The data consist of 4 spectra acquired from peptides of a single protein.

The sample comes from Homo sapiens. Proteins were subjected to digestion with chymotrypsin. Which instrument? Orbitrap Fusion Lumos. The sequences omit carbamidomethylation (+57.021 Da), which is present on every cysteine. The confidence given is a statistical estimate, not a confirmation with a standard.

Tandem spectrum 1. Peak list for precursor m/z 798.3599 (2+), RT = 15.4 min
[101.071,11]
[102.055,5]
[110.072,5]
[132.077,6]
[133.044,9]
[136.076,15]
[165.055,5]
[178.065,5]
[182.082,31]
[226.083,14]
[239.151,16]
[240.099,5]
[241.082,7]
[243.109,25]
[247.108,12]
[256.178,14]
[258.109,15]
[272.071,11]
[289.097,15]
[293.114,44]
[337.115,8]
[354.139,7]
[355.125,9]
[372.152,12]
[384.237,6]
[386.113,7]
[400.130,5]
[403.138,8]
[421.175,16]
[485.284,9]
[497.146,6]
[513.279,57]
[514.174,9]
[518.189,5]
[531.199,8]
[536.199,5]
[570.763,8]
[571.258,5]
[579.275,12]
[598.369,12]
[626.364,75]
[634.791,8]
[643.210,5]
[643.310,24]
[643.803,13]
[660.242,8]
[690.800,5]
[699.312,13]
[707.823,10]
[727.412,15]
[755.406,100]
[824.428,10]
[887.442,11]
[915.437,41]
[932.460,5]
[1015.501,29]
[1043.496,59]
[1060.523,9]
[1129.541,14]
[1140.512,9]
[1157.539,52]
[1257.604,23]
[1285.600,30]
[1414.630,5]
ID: VRQEIECQNQEY
Estimated confidence: secure, 99%
Not ruled out: nothing close
Labelled peaks: {"182.082": "y1", "256.178": "b2", "384.237": "b3", "513.279": "b4", "626.364": "b5", "755.406": "b6", "915.437": "b7", "1043.496": "b8", "1157.539": "b9", "579.275": "b9^2+", "1285.600": "b10", "1414.630": "b11", "707.823": "b11^2+", "293.114": "y2-H2O", "421.175": "y3-H2O", "536.199": "y4-NH3", "239.151": "b2-NH3", "1140.512": "b9-NH3", "570.763": "b9-NH3^2+", "634.791": "b10-NH3^2+", "699.312": "b11-NH3^2+", "485.284": "a4", "598.369": "a5", "727.412": "a6", "887.442": "a7", "1015.501": "a8", "1129.541": "a9", "1257.604": "a10", "240.099": "internal-QE-H2O", "243.109": "internal-QN", "258.109": "internal-QE", "289.097": "internal-CQ", "354.139": "internal-NQE-H2O", "372.152": "internal-NQE", "403.138": "internal-CQN", "531.199": "internal-CQNQ", "101.071": "immonium Q", "102.055": "immonium E", "133.044": "immonium C(cam)", "136.076": "immonium Y"}

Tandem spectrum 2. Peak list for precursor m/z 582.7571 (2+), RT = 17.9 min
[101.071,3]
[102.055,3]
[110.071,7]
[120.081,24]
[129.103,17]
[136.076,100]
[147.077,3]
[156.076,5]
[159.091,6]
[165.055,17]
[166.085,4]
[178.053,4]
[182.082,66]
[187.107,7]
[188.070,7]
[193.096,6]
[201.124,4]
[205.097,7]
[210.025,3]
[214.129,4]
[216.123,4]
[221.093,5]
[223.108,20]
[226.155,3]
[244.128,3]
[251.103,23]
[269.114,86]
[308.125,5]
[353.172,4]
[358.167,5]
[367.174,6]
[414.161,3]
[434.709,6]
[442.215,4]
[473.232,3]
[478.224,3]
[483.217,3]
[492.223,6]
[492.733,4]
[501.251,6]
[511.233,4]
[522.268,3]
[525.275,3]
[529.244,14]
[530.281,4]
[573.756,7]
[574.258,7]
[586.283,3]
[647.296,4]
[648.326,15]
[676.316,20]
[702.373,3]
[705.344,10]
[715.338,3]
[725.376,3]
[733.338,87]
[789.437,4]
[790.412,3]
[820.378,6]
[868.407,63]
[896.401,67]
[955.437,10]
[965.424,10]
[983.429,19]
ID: GRGGGGSFGYSY
Estimated confidence: secure, 99%
Not ruled out: nothing close
Labelled peaks: {"182.082": "y1", "269.114": "y2", "214.129": "b2", "442.215": "b6", "529.244": "b7", "676.316": "b8", "733.338": "b9", "367.174": "b9^2+", "896.401": "b10", "983.429": "b11", "492.223": "b11^2+", "251.103": "y2-H2O", "414.161": "y3-H2O", "511.233": "b7-H2O", "715.338": "b9-H2O", "358.167": "b9-H2O^2+", "965.424": "b11-H2O", "483.217": "b11-H2O^2+", "501.251": "a7", "648.326": "a8", "705.344": "a9", "868.407": "a10", "955.437": "a11", "573.756": "p-H2O^2+", "193.096": "internal-GY-CO", "205.097": "internal-FG", "221.093": "internal-GY", "308.125": "internal-GYS", "120.081": "immonium F", "136.076": "immonium Y", "574.258": "p-H2O^2+ isotope"}

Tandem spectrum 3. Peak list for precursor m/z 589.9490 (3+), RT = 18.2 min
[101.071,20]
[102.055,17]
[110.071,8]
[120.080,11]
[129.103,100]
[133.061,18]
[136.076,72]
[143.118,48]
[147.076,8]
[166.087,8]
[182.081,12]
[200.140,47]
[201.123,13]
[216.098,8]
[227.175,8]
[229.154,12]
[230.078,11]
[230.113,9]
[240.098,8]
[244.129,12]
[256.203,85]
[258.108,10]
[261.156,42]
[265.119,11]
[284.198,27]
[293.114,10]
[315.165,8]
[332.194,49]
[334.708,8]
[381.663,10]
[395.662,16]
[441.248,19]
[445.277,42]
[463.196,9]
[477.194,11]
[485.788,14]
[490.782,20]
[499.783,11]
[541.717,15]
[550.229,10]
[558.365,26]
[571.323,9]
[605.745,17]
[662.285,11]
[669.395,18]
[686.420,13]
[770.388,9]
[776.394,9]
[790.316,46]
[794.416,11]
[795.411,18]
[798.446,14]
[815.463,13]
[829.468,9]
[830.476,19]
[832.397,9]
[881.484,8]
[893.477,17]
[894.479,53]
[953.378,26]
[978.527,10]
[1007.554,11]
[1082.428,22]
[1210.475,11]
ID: NDM(ox)RQEYEQLIAKN
Estimated confidence: secure, 99%
Not ruled out: nothing close
Labelled peaks: {"133.061": "y1", "261.156": "y2", "332.194": "y3", "445.277": "y4", "558.365": "y5", "686.420": "y6", "815.463": "y7", "978.527": "y8", "230.078": "b2", "790.316": "b6", "395.662": "b6^2+", "953.378": "b7", "477.194": "b7^2+", "1082.428": "b8", "541.717": "b8^2+", "1210.475": "b9", "605.745": "b9^2+", "662.285": "b10^2+", "244.129": "y2-NH3", "315.165": "y3-NH3", "669.395": "y6-NH3", "258.108": "b4-H2O^2+", "200.140": "internal-AK", "227.175": "internal-LI", "265.119": "internal-EY-CO", "293.114": "internal-EY", "101.071": "immonium Q", "102.055": "immonium E", "136.076": "immonium Y"}

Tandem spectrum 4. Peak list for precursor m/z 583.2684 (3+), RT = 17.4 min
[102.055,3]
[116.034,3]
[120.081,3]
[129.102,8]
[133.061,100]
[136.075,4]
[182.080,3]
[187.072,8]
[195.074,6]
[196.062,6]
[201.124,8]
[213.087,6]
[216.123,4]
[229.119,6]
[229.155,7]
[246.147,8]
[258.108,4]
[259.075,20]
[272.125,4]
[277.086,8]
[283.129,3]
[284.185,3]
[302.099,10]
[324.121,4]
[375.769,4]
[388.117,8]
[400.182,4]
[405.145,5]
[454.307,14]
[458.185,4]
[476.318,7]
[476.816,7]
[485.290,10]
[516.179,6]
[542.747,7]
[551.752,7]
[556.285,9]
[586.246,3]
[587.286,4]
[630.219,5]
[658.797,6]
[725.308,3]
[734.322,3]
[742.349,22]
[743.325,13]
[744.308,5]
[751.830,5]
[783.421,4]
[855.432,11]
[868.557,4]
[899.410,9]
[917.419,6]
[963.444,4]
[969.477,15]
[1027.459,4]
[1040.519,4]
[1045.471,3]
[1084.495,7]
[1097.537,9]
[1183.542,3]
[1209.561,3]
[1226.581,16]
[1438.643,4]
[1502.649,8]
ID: EM(ox)EQNLRQGVDADIN
Estimated confidence: secure, 99%
Not ruled out: nothing close
Labelled peaks: {"133.061": "y1", "246.147": "y2", "277.086": "b2", "917.419": "b7", "1045.471": "b8", "551.752": "b9^2+", "658.797": "b11^2+", "1502.649": "b13", "751.830": "b13^2+", "116.034": "y1-NH3", "229.119": "y2-NH3", "969.477": "y9-H2O", "213.087": "b2-CH4SO", "259.075": "b2-H2O", "388.117": "b3-H2O", "516.179": "b4-H2O", "630.219": "b5-H2O", "899.410": "b7-H2O", "1027.459": "b8-H2O", "1084.495": "b9-H2O", "542.747": "b9-H2O^2+", "1183.542": "b10-H2O", "743.325": "b13-NH3^2+", "102.055": "a1", "187.072": "internal-DA", "258.108": "internal-EQ", "272.125": "internal-GVD", "302.099": "internal-DAD", "400.182": "internal-QGVD", "405.145": "internal-M(ox)EQ"}

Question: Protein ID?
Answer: Keratin, type I cytoskeletal 9 (KRT9, P35527).

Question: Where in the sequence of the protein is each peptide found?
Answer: GRGGGGSFGYSY (62-73), EMEQNLRQGVDADIN (244-258), NDMRQEYEQLIAKN (324-337), VRQEIECQNQEY (426-437).

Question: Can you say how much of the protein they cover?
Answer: covered=53; length=623 residues; coverage=9%